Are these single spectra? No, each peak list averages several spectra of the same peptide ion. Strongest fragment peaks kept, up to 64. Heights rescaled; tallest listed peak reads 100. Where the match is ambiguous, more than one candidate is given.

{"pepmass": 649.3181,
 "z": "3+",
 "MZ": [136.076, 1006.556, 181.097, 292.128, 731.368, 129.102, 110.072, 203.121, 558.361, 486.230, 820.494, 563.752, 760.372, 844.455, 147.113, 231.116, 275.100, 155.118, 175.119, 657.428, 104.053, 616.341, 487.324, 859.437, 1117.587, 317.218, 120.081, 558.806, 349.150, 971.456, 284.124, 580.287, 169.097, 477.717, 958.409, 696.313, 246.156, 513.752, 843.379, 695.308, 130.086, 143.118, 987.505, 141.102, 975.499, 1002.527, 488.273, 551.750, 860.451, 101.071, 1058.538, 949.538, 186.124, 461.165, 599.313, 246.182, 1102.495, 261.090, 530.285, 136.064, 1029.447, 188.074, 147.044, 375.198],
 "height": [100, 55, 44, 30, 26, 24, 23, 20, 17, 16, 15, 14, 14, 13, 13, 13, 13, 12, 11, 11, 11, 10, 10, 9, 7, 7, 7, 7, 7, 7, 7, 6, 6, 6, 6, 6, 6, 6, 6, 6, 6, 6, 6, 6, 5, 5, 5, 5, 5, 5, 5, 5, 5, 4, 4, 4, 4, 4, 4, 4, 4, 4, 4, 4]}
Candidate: KDRLDNNDMIDQLEAR [confident, 99%]
Modified residues: none
Elemental formula: C78H132N26O30S
Calculated monoisotopic mass: 1944.9323 Da
Bond coverage: 7 of 15
Protein match: 4-hydroxy-3-methylbut-2-en-1-yl diphosphate synthase (flavodoxin) (ispG, P62620)
Location: 336-351
Residues the ladder does not order: K1-D8, Q12-L13
Ions assigned: y1 +R = 175.12, y2 +A = 246.16, y3 +E = 375.20, y5 +QL = 616.34, y6 +D = 731.37, y7 +I = 844.46, y8 +M = 975.50, b8 = 971.46, b8²⁺ = 486.23, b9 +M = 1102.50, b9²⁺ = 551.75, y5-NH3 = 599.31, b8-NH3²⁺ = 477.72, imm. Q = 101.07, imm. M = 104.05

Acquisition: Organism(s): Escherichia coli. Fragmentation was done with HCD.